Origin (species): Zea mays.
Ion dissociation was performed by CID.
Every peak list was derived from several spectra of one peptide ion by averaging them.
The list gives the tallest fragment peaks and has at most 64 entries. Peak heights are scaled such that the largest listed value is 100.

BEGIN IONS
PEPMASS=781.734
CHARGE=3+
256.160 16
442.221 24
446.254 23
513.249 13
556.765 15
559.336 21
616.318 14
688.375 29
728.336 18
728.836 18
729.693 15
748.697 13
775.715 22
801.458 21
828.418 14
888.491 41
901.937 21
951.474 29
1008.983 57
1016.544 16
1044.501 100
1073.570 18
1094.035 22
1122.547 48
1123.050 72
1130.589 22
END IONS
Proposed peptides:
- VGVADVM[+15.9949]SHISTGGGASLELLEGK: 99%
Modifications: oxidation on M7; Formula: C99H167N27O36S; Intensity explained: 98%; Order not fixed by the main ion series: M7-I10, G15-A16, L21-K24
Marked peaks: 446.254 [y4], 559.336 [y5], 688.375 [y6], 801.458 [y7], 888.491 [y8], 1016.544 [y10], 1073.570 [y11], 1130.589 [y12], 616.318 [y13++], 901.937 [y18++], 951.474 [y19++], 1008.983 [y20++], 1044.501 [y21++], 1094.035 [y22++], 729.693 [y22+++], 1122.547 [y23++], 748.697 [y23+++], 256.160 [b3], 442.221 [b5], 513.249 [b10++], 556.765 [b11++], 728.336 [b16++], 775.715 [parent-H2O+++], 728.836 [b16++ 13C], 1123.050 [y23++ 13C]